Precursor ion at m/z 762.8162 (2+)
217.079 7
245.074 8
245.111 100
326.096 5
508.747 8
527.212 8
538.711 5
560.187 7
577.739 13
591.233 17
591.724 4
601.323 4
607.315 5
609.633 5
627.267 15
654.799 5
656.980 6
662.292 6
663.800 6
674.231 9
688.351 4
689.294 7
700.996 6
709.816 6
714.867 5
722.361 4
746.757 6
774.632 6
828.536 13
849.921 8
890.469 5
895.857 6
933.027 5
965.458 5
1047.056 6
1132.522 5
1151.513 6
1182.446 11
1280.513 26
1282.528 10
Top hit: DEEGENYSKEVPE, probability 99%
PTMs: none | Chemical formula: C63H93N15O29 | Monoisotopic mass: 1523.6264 Da | Error: -5.6 ppm | Intensity explained: 51% | Neutral mass: 1523.618 Da | Stretches of unproven order: D1-E2, G4-E5, K9-E10
Matched peaks:
m/z 217.079: a2
m/z 245.074: b2
m/z 245.111: y2
m/z 560.187: b5
m/z 591.233: b10(2+)
m/z 601.323: y5
m/z 674.231: b6
m/z 688.351: y6
m/z 689.294: b12(2+)
m/z 965.458: y8
m/z 1151.513: y10
m/z 1280.513: b11

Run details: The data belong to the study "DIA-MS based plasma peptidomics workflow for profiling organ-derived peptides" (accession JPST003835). Biological source: Mus musculus. Digestion protocol: none (no protease). Spectra from timsTOF HT.